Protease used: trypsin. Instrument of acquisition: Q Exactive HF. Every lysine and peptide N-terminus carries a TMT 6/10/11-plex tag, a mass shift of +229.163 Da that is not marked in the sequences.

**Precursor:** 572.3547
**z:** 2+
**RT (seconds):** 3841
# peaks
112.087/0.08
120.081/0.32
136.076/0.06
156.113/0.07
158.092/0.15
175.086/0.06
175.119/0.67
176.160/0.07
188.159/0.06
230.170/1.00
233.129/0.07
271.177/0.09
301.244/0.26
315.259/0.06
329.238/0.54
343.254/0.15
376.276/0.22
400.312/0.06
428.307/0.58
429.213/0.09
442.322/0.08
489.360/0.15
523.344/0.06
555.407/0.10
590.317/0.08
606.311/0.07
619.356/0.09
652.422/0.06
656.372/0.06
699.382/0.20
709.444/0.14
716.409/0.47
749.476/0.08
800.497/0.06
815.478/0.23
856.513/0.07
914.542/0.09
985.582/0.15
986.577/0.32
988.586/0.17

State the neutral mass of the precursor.
1142.695 Da, where the mass equals 2 times (m/z − 1.00728).

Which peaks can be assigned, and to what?
175.119 is y1 +R; 619.356 is y5; 716.409 is y6 +P; 815.478 is y7 +V; 329.238 is b1 +V; 428.307 is b2 +V; 709.444 is b5 +PPS; 856.513 is b6 +F; 158.092 is y1-17; 271.177 is y2-17; 699.382 is y6-17; 301.244 is a1; 400.312 is a2; 429.213 is PPSF internal; 112.087 is immonium R-17; 120.081 is immonium F; 230.170 is whole tag

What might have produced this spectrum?
VVPPSFIR
Estimated confidence: very high